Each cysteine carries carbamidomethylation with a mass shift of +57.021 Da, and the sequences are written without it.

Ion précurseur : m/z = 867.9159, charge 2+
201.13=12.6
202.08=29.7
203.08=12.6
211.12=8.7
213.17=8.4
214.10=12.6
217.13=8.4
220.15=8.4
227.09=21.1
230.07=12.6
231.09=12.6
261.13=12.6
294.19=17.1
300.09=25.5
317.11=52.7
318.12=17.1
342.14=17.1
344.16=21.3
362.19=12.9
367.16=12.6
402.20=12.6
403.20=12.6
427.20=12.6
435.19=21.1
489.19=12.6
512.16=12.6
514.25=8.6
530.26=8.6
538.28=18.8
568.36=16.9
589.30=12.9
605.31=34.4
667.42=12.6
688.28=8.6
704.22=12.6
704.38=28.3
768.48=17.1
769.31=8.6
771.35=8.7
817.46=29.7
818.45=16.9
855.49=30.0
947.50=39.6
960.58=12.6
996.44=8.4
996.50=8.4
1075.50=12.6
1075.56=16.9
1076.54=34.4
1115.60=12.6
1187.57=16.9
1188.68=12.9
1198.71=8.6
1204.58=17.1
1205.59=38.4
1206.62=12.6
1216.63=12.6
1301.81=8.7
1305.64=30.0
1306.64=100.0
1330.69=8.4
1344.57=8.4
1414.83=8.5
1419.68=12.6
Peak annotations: 435.19 [y3 +MER]; 605.31 [y5 +GL]; 704.38 [y6 +V]; 817.46 [y7 +L]; 1075.56 [y9 +EE]; 538.28 [y9++]; 1204.58 [y10 +E]; 1305.64 [y11 +T]; 202.08 [b2 +SN]; 317.11 [b3 +D]; 1187.57 [b11]; 300.09 [b3-NH3]; 489.19 [int(TEEE)]
Candidates, best first:
  SNDITEEELVGLMER, probability 0.99
Chemical formula: C71H119N19O29S
Calculated mass: 1733.8142 Da
Error: +1.8 ppm
Matched intensity: 29%
Bonds covered: 10 of 14
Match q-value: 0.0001
Neutral mass: 1733.817 Da
Residues the ladder does not order: S1-N2, M13-R15

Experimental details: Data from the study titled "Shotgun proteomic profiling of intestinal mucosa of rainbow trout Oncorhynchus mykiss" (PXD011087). The analysed material came from Oncorhynchus mykiss. The sample: material: posterior intestinal mucosa; treatment: Yersinia ruckeri biotype 1 (CSF007-82) bath exposure; time: 3 days post exposure; extract: FASP tryptic digest. The protein sample was treated with trypsin for digestion. Measurements were performed with TripleTOF 5600 as the instrument.